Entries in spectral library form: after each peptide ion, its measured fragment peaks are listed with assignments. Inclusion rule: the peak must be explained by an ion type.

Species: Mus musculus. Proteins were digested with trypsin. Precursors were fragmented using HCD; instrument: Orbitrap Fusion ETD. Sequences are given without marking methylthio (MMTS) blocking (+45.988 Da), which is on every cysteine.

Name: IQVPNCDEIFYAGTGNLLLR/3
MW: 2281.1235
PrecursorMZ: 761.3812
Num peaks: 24
120.080 68 Imm-F
136.075 69 Imm-Y
175.119 22 y1
199.180 15 internal LL-CO
225.124 12 b2-NH3
227.175 11 internal LL
242.150 47 b2
288.203 8 y2
341.219 13 b3
476.128 19 internal PNCD
605.171 26 internal PNCDE
685.437 34 y6
718.260 15 internal PNCDEI
786.483 22 y7
825.498 10 y8-H2O
843.506 100 y8
896.536 14 y9-H2O
897.525 11 y9-NH3
914.544 76 y9
945.389 25 b8
1058.468 25 b9
1060.573 8 y10-NH3
1077.604 34 y10
1224.678 16 y11
Confidence: high

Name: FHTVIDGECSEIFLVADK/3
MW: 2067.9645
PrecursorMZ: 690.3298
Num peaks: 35
120.081 35 Imm-F
129.102 10 y1-H2O
130.086 11 y1-NH3
147.113 18 y1
187.071 11 internal GE
217.082 15 internal SE
233.165 17 internal IF-CO
261.160 29 internal IF
262.139 26 y2
285.135 42 b2
333.177 63 y3
360.228 10 internal FLV
368.172 12 b3-H2O
386.183 20 b3
432.247 48 y4
467.242 14 b4-H2O
485.253 12 b4
545.332 44 y5
598.336 19 b5
692.400 100 y6
713.363 21 b6
752.373 10 b7-H2O
770.387 20 b7
805.485 58 y7
881.420 16 b8-H2O
899.429 49 b8
934.525 24 y8
1021.555 26 y9
1048.428 13 b9
1117.452 12 b10-H2O
1135.457 11 b10
1170.563 11 y10
1246.496 15 b11-H2O
1264.500 24 b11
1377.579 10 b12
Confidence: high

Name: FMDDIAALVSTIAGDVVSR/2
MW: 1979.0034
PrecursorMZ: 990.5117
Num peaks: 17
120.080 47 Imm-F
175.118 13 y1
201.123 17 internal DI-CO
229.118 16 internal DI
251.121 16 a2
460.289 23 y4
509.173 20 b4
632.336 22 y6
703.375 25 y7
764.334 16 b7
816.459 18 y8
917.508 30 y9
1004.541 100 y10
1103.608 69 y11
1216.691 52 y12
1287.729 37 y13
1358.769 56 y14
Confidence: high